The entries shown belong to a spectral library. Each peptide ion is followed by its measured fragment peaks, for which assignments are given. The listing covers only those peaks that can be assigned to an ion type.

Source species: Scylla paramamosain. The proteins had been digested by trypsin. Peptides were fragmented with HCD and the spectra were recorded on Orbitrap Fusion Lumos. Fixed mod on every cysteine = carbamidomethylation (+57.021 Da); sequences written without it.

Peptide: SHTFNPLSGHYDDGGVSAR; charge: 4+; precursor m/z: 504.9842
110.07 1000 = Imm-H
120.08 699 = Imm-F
136.08 212 = Imm-Y
141.07 119 = int SA-18
158.09 114 = y1-17
159.08 188 = int SA
175.12 430 = y1
195.09 129 = int GH
201.12 154 = int LS
225.10 619 = b2
264.11 147 = int SGH-18
282.12 324 = int SGH
308.14 119 = b3-18
326.15 287 = b3
333.19 580 = y3
538.74 221 = y10^2
546.30 368 = y6
569.25 151 = b5-18
587.26 735 = b5
610.77 194 = y12^2
661.33 254 = y7
776.35 412 = y8
939.42 616 = y9
Conf.: confident, 99%

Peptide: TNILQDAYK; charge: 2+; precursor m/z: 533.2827
101.07 134 = Imm-Q
129.10 189 = y1-18
136.08 421 = Imm-Y
147.11 219 = y1
199.07 140 = b2-17
216.10 1000 = b2
310.18 234 = y2
315.13 265 = int QDA
357.18 221 = int LQD
381.21 224 = y3
428.21 146 = int LQDA
496.24 219 = y4
607.27 216 = y5-17
624.30 216 = y5
737.38 479 = y6
850.47 183 = y7
Conf.: confident, 99%